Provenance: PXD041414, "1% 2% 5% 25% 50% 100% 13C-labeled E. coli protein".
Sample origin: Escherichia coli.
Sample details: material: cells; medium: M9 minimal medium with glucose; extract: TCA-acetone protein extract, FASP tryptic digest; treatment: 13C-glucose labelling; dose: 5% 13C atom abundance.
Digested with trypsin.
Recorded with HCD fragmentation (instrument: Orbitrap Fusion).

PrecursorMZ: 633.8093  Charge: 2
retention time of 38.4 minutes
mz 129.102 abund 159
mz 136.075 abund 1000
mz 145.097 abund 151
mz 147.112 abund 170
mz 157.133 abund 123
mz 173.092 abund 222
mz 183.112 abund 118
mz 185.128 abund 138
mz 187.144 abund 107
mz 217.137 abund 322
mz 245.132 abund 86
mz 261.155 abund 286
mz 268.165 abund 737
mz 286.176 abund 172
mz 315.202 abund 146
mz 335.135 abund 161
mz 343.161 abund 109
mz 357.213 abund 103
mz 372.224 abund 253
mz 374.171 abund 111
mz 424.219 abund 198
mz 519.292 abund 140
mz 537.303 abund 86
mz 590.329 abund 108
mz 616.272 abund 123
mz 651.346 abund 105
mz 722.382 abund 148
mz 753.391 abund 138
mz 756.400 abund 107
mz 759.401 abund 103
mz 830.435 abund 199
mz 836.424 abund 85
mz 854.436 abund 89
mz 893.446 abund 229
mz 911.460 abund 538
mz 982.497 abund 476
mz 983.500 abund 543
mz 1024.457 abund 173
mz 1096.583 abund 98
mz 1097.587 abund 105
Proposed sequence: (-17.03)-QVYGNANLYNK
Probability: 0.99
PTMs: cyclisation to pyroglutamate on the N-terminus
Molecular formula: C57H83N15O18
Theoretical neutral mass: 1265.6041 Da
Explained intensity: 37%
Protein's organism: Escherichia coli
Matched peaks: 136.075 immonium Y; 261.155 y2; 893.446 y8; 424.219 y3; 147.112 y1; 335.135 int. YGN; 129.102 y1-H2O; 722.382 y6; 519.292 y4-H2O; 616.272 b6; 183.112 a2; 374.171 b3; 651.346 y5; 537.303 y4; 836.424 y7